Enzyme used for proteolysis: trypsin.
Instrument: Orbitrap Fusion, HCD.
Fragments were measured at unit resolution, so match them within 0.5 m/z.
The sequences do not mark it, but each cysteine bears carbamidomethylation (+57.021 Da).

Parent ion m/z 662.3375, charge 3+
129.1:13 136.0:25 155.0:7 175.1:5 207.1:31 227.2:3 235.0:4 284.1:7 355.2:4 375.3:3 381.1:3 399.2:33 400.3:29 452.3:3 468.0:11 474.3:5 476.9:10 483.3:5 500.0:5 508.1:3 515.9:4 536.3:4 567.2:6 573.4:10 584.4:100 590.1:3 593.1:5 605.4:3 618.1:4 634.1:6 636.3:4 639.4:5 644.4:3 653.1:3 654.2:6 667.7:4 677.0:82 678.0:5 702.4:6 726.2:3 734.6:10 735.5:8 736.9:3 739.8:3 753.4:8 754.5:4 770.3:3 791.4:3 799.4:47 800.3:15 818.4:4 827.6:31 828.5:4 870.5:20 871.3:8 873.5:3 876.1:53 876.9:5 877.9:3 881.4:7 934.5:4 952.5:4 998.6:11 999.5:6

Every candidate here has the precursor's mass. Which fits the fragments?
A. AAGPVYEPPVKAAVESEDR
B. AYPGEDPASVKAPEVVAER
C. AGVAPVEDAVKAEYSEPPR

Selected: B, AYPGEDPASVKAPEVVAER.

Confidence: 0.99
Fragment assignments: 136.0 Imm-Y, 175.1 y1+, 207.1 a2+, 235.0 b2+, 375.3 y3+, 474.3 y4+, 573.4 y5+, 584.4 y17+++, 677.0 y13++, 702.4 y6+, 734.6 y14++, 799.4 y7+, 800.3 y7+ isotope, 827.6 y16++, 870.5 y8+, 871.3 y8+ isotope, 876.1 y17++, 998.6 y9+, 999.5 y9+ isotope